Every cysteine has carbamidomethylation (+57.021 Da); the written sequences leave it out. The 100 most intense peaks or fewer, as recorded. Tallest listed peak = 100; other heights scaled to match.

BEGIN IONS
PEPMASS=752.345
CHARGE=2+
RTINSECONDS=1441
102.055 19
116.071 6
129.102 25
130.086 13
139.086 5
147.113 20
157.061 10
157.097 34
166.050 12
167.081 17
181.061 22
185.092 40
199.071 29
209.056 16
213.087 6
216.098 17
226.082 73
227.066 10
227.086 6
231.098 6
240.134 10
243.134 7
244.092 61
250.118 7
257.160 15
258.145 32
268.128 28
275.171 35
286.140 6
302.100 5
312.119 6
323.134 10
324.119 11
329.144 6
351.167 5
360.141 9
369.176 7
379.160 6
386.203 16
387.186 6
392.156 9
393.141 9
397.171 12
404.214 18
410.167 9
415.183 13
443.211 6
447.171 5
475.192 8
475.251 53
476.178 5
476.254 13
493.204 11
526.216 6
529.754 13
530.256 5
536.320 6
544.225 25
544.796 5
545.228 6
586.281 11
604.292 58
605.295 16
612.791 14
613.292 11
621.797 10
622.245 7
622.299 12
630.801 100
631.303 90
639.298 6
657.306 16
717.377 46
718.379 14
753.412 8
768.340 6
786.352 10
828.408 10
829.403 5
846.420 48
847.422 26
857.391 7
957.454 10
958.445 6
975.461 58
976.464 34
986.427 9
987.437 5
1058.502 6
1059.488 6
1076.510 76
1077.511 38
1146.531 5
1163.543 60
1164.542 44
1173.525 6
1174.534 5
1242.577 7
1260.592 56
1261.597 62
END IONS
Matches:
#1 ENPSTEEIEAEQK (99%)
Chemical formula: C61H98N16O28
Calculated monoisotopic mass: 1502.6736 Da
Bond coverage: 11 of 12
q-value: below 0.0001
Observed mass: 1502.675 Da
Stretches of unproven order: E1-N2
Ion assignments:
630.801 → y11++
631.303 → y11++ isotope
1076.510 → y9+
226.082 → b2-H2O+
1261.597 → y11+ isotope
244.092 → b2+
1163.543 → y10+
604.292 → y5+
975.461 → y8+
1260.592 → y11+
475.251 → y4+
846.420 → y7+
717.377 → y6+
1164.542 → y10+ isotope
185.092 → int. PS
1077.511 → y9+ isotope
275.171 → y2+
157.097 → int. PS-CO
976.464 → y8+ isotope
258.145 → y2-NH3+
268.128 → int. PST-H2O
847.422 → y7+ isotope
544.225 → int. PSTEE
129.102 → y1-H2O+
147.113 → y1+
102.055 → a1+
404.214 → y3+
216.098 → a2+
167.081 → int. PS-H2O
657.306 → int. PSTEEI
386.203 → y3-H2O+
605.295 → y5+ isotope
257.160 → y2-H2O+
718.379 → y6+ isotope
476.254 → y4+ isotope
529.754 → y9-H2O++
130.086 → y1-NH3+
415.183 → int. PSTE
622.299 → y11-H2O++ isotope
324.119 → b3-NH3+
586.281 → y5-H2O+
621.797 → y11-H2O++
323.134 → b3-H2O+
227.066 → b2-NH3+
957.454 → y8-H2O+
828.408 → y7-H2O+
360.141 → int. TEE
410.167 → b4-H2O+
243.134 → int. EI
1242.577 → y11-H2O+
213.087 → int. TE-H2O
286.140 → int. PST
545.228 → int. PSTEE isotope
387.186 → y3-NH3+
1058.502 → y9-H2O+
227.086 → b2-H2O+ isotope
231.098 → int. TE
443.211 → int. EIEA
1059.488 → y9-NH3+
329.144 → int. AEQ
530.256 → y9-H2O++ isotope
447.171 → int. STEE

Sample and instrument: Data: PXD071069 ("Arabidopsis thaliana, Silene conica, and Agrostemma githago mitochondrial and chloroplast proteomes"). Proteins were cut into peptides with trypsin. Acquisition: HCD on Q Exactive HF.